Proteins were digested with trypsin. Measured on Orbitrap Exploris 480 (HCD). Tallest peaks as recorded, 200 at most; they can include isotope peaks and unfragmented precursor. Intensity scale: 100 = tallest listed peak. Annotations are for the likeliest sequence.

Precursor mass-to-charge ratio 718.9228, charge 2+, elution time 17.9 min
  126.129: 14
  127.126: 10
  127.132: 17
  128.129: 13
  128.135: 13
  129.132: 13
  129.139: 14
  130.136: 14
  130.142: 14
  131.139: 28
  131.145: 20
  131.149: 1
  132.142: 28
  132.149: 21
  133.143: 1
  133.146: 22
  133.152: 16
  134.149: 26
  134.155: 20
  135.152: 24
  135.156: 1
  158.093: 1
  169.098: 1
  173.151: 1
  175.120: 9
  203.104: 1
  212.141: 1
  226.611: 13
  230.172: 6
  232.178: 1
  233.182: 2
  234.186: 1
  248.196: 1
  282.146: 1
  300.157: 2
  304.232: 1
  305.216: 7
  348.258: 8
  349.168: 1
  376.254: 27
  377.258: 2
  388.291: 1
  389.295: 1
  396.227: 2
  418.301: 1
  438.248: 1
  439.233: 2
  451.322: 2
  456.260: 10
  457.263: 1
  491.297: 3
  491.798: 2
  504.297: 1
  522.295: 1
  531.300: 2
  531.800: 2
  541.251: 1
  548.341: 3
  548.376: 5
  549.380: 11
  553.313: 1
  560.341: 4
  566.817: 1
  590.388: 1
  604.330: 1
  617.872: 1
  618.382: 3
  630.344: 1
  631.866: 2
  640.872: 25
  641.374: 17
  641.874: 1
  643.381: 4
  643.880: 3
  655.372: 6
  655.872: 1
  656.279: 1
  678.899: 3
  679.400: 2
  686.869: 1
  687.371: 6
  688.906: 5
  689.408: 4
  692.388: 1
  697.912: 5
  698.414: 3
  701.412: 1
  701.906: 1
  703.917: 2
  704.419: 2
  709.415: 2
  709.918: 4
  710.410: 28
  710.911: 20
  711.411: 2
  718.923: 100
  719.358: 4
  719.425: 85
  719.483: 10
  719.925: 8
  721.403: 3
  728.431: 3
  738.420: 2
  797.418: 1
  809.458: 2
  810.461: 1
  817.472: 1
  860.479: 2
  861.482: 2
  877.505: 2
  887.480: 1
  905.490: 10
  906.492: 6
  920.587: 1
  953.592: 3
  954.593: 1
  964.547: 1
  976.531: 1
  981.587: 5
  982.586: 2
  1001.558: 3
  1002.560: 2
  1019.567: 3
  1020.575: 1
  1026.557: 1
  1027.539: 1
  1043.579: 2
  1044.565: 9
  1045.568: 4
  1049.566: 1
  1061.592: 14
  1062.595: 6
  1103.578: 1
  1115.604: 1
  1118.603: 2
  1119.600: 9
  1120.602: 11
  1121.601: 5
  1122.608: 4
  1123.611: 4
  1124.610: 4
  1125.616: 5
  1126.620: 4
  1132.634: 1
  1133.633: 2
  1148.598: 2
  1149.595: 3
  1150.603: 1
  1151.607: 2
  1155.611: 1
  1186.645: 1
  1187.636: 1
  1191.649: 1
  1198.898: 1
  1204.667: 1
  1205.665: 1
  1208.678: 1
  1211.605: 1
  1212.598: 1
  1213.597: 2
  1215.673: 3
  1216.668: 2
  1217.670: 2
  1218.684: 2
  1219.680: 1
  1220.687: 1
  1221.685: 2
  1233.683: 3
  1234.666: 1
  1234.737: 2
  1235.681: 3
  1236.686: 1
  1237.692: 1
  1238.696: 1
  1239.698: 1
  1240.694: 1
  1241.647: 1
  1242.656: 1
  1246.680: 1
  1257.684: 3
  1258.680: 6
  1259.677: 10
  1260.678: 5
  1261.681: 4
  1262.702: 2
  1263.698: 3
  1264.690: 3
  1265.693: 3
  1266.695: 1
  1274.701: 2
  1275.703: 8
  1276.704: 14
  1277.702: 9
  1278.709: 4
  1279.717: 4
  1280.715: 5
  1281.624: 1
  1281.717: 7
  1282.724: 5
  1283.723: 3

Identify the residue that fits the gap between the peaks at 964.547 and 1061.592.
Observed difference: 97.045. Matching residue: proline (P). Residue mass: 97.053.

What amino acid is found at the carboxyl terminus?
Arginine, R.

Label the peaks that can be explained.
175.120 [y1 +R] | 456.260 [y4 +PPS] | 709.415 [y6 +PR] | 877.505 [y8 +PA] | 964.547 [y9 +S] | 1061.592 [y10 +P] | 531.300 [y10 2+] | 376.254 [b1 +[TMTpro]-A] | 560.341 [b3 +PS] | 728.431 [b5 +PA] | 981.587 [b7 +PR] | 491.297 [b7 2+] | 631.866 [b10 2+ +PPS] | 158.093 [y1-NH3] | 438.248 [y4-H2O] | 439.233 [y4-NH3] | 692.388 [y6-NH3] | 860.479 [y8-NH3] | 1043.579 [y10-H2O] | 1044.565 [y10-NH3] | 522.295 [y10-H2O 2+] | 348.258 [a1] | 953.592 [a7] | 709.918 [parent-H2O 2+] | 710.410 [parent-NH3 2+] | 718.923 [parent 2+] | 282.146 [internal PSP] | 305.216 [whole tag] | 126.129 [tag reporter] | 127.126 [tag reporter] | 127.132 [tag reporter] | 128.129 [tag reporter] | 128.135 [tag reporter] | 129.132 [tag reporter] | 129.139 [tag reporter] | 130.136 [tag reporter] | 130.142 [tag reporter] | 131.139 [tag reporter] | 131.145 [tag reporter] | 131.149 [tag reporter] | 132.142 [tag reporter] | 132.149 [tag reporter] | 133.143 [tag reporter] | 133.146 [tag reporter] | 133.152 [tag reporter] | 134.149 [tag reporter] | 134.155 [tag reporter] | 135.152 [tag reporter] | 135.156 [tag reporter] | 377.258 [b1 iso1] | 457.263 [y4 iso1] | 491.798 [b7 2+ iso1] | 531.800 [y10 2+ iso1] | 710.911 [parent-NH3 2+ iso1] | 711.411 [parent-NH3 2+ iso2] | 719.425 [parent 2+ iso1] | 719.925 [parent 2+ iso2] | 861.482 [y8-NH3 iso1] | 954.593 [a7 iso1] | 982.586 [b7 iso1] | 1045.568 [y10-NH3 iso1] | 1062.595 [y10 iso1]

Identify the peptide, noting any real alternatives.
[TMTpro]-APSPAPRPPSR
Match probability: 99%
Alternative assignments: none close

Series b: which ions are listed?
b1, b3, b5, b7 and b10.

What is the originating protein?
G protein-regulated inducer of neurite outgrowth 1 (Gprin1, Q3UNH4), residues 762 to 772.

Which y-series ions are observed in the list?
y1, y4, y6, y8, y9 and y10.